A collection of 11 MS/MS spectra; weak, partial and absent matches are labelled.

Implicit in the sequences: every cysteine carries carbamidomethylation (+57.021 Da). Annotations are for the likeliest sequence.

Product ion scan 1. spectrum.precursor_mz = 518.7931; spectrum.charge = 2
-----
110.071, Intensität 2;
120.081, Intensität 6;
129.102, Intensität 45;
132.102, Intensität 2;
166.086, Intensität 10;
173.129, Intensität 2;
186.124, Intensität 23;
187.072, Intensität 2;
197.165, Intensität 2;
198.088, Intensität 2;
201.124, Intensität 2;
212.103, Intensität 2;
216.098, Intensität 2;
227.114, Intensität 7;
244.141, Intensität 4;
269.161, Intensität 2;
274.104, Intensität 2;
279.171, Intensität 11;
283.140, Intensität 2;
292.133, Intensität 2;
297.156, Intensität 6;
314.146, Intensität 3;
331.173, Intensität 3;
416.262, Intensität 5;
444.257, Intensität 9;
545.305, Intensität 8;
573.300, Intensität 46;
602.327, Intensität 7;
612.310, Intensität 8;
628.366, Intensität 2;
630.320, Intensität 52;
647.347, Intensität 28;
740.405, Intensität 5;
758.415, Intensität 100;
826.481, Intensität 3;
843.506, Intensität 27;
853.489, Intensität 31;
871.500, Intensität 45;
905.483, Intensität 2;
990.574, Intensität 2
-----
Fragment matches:
mz,ion
166.09,y1+ +F
279.17,y2+ +I
244.14,b2+ +SR
331.17,b3+ +S
444.26,b4+ +L
573.30,b5+ +E
630.32,b6+ +G
758.42,b7+ +K
871.50,b8+ +I
227.11,b2-NH3+
314.15,b3-NH3+
612.31,b6-H2O+
740.41,b7-H2O+
853.49,b8-H2O+
416.26,a4+
545.31,a5+
602.33,a6+
843.51,a8+
173.13,int SL-CO
186.12,int GK
187.07,int EG
201.12,int SL
120.08,immonium F
Putative peptide: SRSLEGKIF 99%
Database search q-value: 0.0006
Residues whose order the peaks leave open: S1-R2

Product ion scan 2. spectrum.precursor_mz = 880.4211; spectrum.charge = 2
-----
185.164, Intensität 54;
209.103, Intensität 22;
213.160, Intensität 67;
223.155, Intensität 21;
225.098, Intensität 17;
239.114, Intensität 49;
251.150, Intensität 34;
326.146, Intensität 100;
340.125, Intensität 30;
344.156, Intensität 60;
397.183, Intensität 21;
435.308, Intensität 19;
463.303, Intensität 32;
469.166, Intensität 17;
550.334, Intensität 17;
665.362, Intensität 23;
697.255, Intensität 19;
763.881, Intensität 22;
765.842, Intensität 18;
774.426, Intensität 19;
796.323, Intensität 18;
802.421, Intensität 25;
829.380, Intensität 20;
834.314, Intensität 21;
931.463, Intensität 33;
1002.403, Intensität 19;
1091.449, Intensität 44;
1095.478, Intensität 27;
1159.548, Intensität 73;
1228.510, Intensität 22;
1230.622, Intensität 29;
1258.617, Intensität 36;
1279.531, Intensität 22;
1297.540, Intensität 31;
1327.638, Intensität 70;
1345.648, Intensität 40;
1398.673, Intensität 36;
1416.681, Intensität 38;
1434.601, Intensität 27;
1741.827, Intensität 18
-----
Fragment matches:
mz,ion
344.16,y3+ +HTS
829.38,y9+
1095.48,y11+ +HE
1297.54,y13+ +SD
1434.60,y14+ +H
213.16,b2+ +LV
463.30,b4+ +IH
550.33,b5+ +S
665.36,b6+ +D
802.42,b7+ +H
931.46,b8+ +E
1159.55,b11+ +GGN
1258.62,b12+ +V
1345.65,b13+ +S
1416.68,b14+ +A
326.15,y3-H2O+
397.18,y4-H2O+
1279.53,y13-H2O+
1327.64,b13-H2O+
1398.67,b14-H2O+
185.16,a2+
435.31,a4+
774.43,a7+
1230.62,a12+
209.10,int AH
223.16,int IH-CO
225.10,int HS
239.11,int HT
251.15,int IH
340.13,int HSD
469.17,int SDHE
Putative peptide: LVIHSDHEGGNVSAHTS 99%
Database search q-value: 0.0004
Cleavage: one end was not made by the enzyme
Residues whose order the peaks leave open: L1-V2, G9-N11, H15-S17

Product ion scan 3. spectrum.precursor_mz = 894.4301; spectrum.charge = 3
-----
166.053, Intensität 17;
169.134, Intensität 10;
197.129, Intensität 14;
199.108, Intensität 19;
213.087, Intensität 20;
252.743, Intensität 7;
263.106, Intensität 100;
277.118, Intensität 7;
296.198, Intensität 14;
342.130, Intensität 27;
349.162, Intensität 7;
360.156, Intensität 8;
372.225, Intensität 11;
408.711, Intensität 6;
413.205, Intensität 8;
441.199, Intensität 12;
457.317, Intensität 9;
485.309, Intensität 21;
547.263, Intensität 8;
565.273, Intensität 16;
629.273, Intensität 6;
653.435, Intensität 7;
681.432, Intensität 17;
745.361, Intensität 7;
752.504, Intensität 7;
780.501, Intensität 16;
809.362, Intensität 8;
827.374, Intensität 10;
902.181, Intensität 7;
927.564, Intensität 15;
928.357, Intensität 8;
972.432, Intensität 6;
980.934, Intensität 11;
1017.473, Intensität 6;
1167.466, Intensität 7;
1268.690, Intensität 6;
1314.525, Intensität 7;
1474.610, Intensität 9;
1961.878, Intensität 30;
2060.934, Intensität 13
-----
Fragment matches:
mz,ion
166.05,y1+ +M(ox)
263.11,y2+ +P
629.27,y6+
827.37,y8+ +PT
1314.53,y12+
372.23,b4+
485.31,b5+ +L
681.43,b7+ +PV
780.50,b8+ +V
927.56,b9+ +F
1268.69,b12+ +PDE
199.11,y2-CH4SO+
565.27,y6-CH4SO+
809.36,y8-H2O+
1167.47,y11-H2O+
457.32,a5+
653.44,a7+
752.50,a8+
169.13,int PV-CO
197.13,int PV
213.09,int PD
296.20,int PVV
342.13,int PDE
360.16,int FPD
441.20,int PDEV
Putative peptide: VSKGLPVVFPDEVEENDPTHAGTPM(ox) 90%
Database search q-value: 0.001
Cleavage: one end was not made by the enzyme
Residues whose order the peaks leave open: V1-G4, P6-V7, P10-E12, E14-D17, P18-T19, H20-T23

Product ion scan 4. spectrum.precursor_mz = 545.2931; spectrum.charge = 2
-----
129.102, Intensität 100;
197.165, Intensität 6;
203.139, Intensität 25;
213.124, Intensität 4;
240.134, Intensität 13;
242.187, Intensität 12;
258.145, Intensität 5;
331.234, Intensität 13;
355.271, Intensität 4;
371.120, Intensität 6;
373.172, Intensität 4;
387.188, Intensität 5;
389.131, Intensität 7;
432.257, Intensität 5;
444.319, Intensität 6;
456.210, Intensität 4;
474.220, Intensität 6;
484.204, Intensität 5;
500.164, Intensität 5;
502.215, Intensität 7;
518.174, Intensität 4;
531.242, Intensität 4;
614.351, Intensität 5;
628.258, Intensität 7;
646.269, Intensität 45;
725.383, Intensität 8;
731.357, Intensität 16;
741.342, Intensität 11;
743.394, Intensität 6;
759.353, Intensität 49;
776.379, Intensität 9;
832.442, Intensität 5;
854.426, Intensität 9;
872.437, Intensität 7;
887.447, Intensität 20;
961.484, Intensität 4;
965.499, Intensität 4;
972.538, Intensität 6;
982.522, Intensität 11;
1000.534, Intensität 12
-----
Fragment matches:
mz,ion
203.14,y2+ +LA
331.23,y3+ +K
444.32,y4+ +I
832.44,y8+
961.48,y9+ +E
258.15,b2+ +KE
387.19,b3+ +E
531.24,b5+ +GS
646.27,b6+ +D
759.35,b7+ +I
887.45,b8+ +K
1000.53,b9+ +L
240.13,b2-H2O+
628.26,b6-H2O+
741.34,b7-H2O+
982.52,b9-H2O+
731.36,a7+
972.54,a9+
242.19,int IK
355.27,int IKL
373.17,int GSDI
389.13,int EGSD
Putative peptide: KEEGSDIKLA 99%
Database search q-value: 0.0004
Cleavage: one end was not made by the enzyme
Residues whose order the peaks leave open: G4-S5

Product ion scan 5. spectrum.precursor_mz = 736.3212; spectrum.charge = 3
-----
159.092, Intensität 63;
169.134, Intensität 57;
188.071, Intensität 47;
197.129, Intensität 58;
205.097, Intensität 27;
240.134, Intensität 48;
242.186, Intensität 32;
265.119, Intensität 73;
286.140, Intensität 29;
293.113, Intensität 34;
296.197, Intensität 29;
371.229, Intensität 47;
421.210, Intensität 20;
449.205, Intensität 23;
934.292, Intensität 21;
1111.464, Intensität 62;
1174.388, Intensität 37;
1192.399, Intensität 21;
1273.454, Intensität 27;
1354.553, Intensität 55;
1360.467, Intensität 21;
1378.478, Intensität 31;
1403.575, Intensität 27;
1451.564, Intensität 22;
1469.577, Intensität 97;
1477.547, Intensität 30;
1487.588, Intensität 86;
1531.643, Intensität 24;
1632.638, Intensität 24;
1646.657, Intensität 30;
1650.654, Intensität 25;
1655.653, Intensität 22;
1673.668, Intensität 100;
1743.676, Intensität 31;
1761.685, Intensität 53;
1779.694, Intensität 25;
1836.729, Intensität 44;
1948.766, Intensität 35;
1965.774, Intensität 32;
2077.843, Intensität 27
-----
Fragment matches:
mz,ion
205.10,y1+ +W
934.29,y7+
1378.48,y11+
1477.55,y12+ +V
1673.67,y14+ +PV
1836.73,y15+ +Y
1965.77,y16+ +E
242.19,b2+ +IK
371.23,b3+ +E
1360.47,y11-H2O+
1655.65,y14-H2O+
296.20,int PVV
421.21,int KEY
159.09,immonium W
Putative peptide: IKEYPVVSIEDAFDQDDW with a calcium ion in place of two protons (+37.947 Da); the site is not settled 40%

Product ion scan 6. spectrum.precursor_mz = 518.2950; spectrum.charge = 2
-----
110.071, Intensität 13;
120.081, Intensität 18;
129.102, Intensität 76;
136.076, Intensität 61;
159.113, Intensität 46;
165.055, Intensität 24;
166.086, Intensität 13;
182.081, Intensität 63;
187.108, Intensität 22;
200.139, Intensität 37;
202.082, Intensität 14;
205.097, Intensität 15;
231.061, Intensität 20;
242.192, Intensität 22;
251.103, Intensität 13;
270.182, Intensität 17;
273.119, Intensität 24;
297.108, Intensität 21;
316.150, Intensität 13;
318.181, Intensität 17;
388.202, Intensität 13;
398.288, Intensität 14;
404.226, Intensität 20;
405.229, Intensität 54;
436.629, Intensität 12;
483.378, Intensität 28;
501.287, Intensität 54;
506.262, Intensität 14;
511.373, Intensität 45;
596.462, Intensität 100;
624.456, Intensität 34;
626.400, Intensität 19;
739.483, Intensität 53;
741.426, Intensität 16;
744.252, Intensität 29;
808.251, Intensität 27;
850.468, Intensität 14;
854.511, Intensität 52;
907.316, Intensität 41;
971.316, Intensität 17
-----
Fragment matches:
mz,ion
182.08,y1+ +Y
297.11,y2+ +D
398.29,b3+ +RKI
511.37,b4+ +L
624.46,b5+ +I
739.48,b6+ +D
854.51,b7+ +D
483.38,a4+
596.46,a5+
136.08,immonium Y
Putative peptide: RKILIDDY 98%
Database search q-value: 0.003
Residues whose order the peaks leave open: R1-I3

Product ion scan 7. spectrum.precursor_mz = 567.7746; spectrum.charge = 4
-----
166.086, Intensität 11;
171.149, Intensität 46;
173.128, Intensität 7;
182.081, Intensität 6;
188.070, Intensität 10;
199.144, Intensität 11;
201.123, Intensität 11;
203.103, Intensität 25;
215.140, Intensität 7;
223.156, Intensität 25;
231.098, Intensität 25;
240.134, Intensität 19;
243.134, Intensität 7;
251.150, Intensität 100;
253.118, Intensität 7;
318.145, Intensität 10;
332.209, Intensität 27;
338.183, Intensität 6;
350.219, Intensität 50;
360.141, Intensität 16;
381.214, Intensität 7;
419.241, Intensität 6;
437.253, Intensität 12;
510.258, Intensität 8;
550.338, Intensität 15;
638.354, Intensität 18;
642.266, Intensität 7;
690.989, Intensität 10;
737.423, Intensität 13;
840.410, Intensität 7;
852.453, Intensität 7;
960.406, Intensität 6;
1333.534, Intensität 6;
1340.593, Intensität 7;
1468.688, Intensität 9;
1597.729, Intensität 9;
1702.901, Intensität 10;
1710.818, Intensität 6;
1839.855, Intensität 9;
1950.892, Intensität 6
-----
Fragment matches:
mz,ion
166.09,y1+ +F
253.12,y2+ +S
381.21,y3+ +K
510.26,y4+ +E
638.35,y5+ +K
737.42,y6+ +V
852.45,y7+ +D
1340.59,y11+
1468.69,y12+ +K
1597.73,y13+ +E
1710.82,y14+ +I
1839.86,y15+ +E
199.14,b2+ +VV
1950.89,y16-H2O+
171.15,a2+
360.14,int TEE
Putative peptide: VVTEEIEKDDEEDVKEKSF 99%
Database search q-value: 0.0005
Cleavage: one end was not made by the enzyme
Residues whose order the peaks leave open: T3-E4, D9-E12

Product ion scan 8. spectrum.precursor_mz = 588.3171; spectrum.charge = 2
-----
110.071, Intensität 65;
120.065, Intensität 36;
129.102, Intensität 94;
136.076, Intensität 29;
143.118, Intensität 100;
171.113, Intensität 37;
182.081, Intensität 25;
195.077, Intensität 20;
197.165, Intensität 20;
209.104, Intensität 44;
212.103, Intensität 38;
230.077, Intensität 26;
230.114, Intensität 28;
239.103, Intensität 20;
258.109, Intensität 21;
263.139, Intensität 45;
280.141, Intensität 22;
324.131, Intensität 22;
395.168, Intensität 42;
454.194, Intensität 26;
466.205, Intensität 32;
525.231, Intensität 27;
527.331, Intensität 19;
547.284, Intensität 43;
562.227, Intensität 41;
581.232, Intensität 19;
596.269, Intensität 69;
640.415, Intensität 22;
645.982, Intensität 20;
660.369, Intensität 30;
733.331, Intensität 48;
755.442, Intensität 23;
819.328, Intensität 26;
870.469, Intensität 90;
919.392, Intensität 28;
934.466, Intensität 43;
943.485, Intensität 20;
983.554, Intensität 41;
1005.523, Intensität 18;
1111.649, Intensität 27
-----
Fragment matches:
mz,ion
120.07,y1+ +T
1005.52,y10+
171.11,b2+ +GI
943.49,b10+
143.12,a2+
Putative peptide: GINDSKLAGSLT 40%

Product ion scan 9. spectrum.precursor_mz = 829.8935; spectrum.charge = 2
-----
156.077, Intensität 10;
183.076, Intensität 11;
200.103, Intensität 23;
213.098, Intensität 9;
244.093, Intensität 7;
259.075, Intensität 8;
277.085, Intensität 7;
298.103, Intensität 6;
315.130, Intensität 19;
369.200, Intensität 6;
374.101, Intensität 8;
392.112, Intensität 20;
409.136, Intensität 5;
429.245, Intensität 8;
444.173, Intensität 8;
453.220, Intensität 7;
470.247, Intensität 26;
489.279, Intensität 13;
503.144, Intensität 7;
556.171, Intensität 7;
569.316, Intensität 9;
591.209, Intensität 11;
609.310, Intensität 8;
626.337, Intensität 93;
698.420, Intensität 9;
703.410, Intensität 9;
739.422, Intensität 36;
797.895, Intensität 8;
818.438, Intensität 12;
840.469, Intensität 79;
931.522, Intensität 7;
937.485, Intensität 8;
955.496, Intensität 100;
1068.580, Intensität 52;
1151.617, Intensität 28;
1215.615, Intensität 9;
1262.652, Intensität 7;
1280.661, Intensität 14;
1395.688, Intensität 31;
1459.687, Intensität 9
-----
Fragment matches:
mz,ion
156.08,y1+ +H
213.10,y2+ +G
369.20,y3+ +R
470.25,y4+ +T
569.32,y5+ +V
626.34,y6+ +G
739.42,y7+ +I
840.47,y8+ +T
955.50,y9+ +D
1068.58,y10+ +I
1215.62,y11+ +M(ox)
1459.69,y13+ +DE
200.10,b2+ +AQ
315.13,b3+ +D
444.17,b4+ +E
591.21,b5+ +M(ox)
453.22,y4-NH3+
609.31,y6-NH3+
937.49,y9-H2O+
1151.62,y11-CH4SO+
1280.66,y12-CH4SO+
1395.69,y13-CH4SO+
183.08,b2-NH3+
298.10,b3-NH3+
797.90,precursor-CH4SO++
244.09,int QD
259.08,int EM(ox)-H2O
277.09,int EM(ox)
374.10,int DEM(ox)-H2O
392.11,int DEM(ox)
Putative peptide: AQDEM(ox)IDTIGVTRGH 99%
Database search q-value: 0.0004
Cleavage: one end was not made by the enzyme
Residues whose order the peaks leave open: A1-Q2

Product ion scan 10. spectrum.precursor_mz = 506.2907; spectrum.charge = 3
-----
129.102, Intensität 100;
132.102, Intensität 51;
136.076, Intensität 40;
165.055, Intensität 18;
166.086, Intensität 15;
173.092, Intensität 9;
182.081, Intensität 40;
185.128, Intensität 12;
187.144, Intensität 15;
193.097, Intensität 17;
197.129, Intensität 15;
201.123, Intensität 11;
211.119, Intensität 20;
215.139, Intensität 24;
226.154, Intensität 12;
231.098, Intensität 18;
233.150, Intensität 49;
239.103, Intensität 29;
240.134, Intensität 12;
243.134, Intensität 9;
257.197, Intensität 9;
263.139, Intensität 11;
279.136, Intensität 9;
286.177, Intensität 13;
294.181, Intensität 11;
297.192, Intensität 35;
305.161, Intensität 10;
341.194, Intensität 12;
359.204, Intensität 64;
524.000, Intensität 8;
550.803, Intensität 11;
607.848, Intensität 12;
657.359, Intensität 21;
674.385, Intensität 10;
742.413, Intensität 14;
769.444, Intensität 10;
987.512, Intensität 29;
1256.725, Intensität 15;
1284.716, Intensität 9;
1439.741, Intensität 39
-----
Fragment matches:
mz,ion
132.10,y1+ +L
233.15,y2+ +T
257.20,b2+ +KK
129.10,b2++
742.41,b6+
550.80,b9++ +KTE
1284.72,b11+ +LA
215.14,y2-H2O+
286.18,y3-H2O+
1256.73,a11+
Putative peptide: KKLDEQKTELATL 90%
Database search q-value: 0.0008
Cleavage: one end was not made by the enzyme
Residues whose order the peaks leave open: L3-Q6, K7-E9, L10-A11

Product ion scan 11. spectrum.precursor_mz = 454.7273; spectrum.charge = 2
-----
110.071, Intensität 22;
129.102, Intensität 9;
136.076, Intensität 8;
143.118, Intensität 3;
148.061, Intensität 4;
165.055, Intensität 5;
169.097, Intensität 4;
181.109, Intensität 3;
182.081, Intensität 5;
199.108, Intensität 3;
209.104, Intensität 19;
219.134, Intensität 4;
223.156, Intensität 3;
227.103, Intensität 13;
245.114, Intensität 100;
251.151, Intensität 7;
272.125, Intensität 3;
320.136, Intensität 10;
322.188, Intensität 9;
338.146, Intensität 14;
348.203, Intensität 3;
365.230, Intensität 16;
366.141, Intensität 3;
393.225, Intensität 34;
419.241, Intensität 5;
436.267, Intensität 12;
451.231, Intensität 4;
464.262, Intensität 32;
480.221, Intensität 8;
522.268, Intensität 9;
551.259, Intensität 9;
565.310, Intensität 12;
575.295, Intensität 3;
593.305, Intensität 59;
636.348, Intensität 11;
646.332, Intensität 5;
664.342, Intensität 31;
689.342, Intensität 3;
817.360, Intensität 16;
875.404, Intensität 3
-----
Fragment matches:
mz,ion
148.06,y1+ +E
245.11,y2+ +P
393.23,b4+
464.26,b5+ +A
593.31,b6+ +E
664.34,b7+ +A
227.10,y2-H2O+
575.30,b6-H2O+
646.33,b7-H2O+
365.23,a4+
436.27,a5+
565.31,a6+
636.35,a7+
169.10,int AP
181.11,int HA-CO
209.10,int HA
223.16,int IH-CO
251.15,int IH
272.13,int AEA
320.14,int HAE-H2O
322.19,int AIH
338.15,int HAE
451.23,int IHAE
110.07,immonium H
Putative peptide: AAIHAEAPE 99%
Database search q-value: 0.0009
Cleavage: one end was not made by the enzyme
Residues whose order the peaks leave open: A1-H4

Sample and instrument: The sample originates from Caenorhabditis elegans. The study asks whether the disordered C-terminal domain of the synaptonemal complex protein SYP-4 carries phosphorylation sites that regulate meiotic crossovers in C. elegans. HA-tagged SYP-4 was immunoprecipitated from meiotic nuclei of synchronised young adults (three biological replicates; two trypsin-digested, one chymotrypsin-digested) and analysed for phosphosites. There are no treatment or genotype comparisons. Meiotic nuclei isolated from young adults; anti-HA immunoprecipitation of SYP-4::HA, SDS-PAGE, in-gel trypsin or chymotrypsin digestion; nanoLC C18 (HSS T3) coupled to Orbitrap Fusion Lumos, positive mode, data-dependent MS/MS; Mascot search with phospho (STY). Digestion: chymotrypsin.